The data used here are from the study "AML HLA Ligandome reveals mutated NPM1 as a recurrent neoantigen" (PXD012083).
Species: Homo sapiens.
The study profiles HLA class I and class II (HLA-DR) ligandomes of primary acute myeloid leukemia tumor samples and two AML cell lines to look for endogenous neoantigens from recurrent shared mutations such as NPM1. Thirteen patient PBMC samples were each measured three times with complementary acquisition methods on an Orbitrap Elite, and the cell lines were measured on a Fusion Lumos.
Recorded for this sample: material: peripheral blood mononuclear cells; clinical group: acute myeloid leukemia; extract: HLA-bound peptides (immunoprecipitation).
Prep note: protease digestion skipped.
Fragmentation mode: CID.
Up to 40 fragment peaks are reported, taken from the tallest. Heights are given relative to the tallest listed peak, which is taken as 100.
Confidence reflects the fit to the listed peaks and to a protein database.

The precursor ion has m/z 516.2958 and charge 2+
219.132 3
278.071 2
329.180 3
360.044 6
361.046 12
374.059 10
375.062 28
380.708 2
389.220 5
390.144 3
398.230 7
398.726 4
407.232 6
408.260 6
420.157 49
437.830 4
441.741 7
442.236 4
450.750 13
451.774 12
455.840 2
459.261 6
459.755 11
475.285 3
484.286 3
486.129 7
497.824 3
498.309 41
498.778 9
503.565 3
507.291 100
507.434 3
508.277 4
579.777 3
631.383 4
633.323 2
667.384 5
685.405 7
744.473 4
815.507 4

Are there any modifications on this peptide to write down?
No, none.

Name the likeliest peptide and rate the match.
ESALRKQSL (confidence 0.99)

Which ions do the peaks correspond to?
y2 219.132 | y3-H2O 329.180 | b7-H2O^2 398.230 | b7-NH3^2 398.726 | b7^2 407.232 | y7^2 408.260 | b8-H2O^2 441.741 | b8-NH3^2 442.236 | b8^2 450.750 | y8^2 451.774 | y4 475.285 | precursor-H2O^2 507.291 | y5 631.383 | b6-H2O 667.384 | b6 685.405 | y6 744.473 | y7 815.507